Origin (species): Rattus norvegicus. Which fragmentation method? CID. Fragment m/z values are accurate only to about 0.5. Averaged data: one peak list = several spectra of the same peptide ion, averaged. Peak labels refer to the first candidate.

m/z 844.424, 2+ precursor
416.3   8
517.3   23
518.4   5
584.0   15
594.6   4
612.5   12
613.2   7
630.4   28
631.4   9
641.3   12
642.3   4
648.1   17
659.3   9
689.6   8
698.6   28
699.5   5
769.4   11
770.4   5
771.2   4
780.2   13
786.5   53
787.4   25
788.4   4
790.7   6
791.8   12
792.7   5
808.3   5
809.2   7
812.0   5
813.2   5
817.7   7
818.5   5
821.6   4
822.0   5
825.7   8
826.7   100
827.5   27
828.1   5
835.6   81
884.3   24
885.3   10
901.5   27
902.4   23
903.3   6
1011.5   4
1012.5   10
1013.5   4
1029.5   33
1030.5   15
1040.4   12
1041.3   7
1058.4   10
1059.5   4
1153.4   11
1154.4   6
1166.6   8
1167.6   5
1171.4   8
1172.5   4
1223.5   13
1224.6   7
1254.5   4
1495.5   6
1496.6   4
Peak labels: 416.3 [y3], 517.3 [y4], 518.4 [y4 M+1], 584.0 [y10(2+)], 612.5 [y11(2+)], 630.4 [y5], 631.4 [y5 M+1], 641.3 [b6-H2O], 642.3 [b6-H2O M+1], 648.1 [y12(2+)], 659.3 [b6], 698.6 [y13(2+)], 769.4 [y7-NH3 or b7-H2O], 780.2 [y14(2+)], 786.5 [y7], 835.6 [parent-H2O(2+)], 884.3 [b8-H2O], 901.5 [y8], 902.4 [b8], 903.3 [b8 M+1], 1011.5 [y9-H2O], 1012.5 [y9-NH3], 1013.5 [y9-NH3 M+1], 1029.5 [y9], 1030.5 [y9 M+1], 1040.4 [b10-H2O], 1041.3 [b10-H2O M+1], 1058.4 [b10], 1059.5 [b10 M+1], 1166.6 [y10], 1167.6 [y10 M+1], 1171.4 [b11], 1172.5 [b11 M+1], 1223.5 [y11], 1224.6 [y11 M+1], 1254.5 [b12-H2O]
Sequence: EYTAGHQDGVLTLQR
Confidence: 0.99
Modifications: none
Chemical formula: C72H114N22O25
From protein: Meprin A subunit beta (Mep1b, P28826)
Protein positions: 362-376
Residues whose order the peaks leave open: G9-V10, L13-R15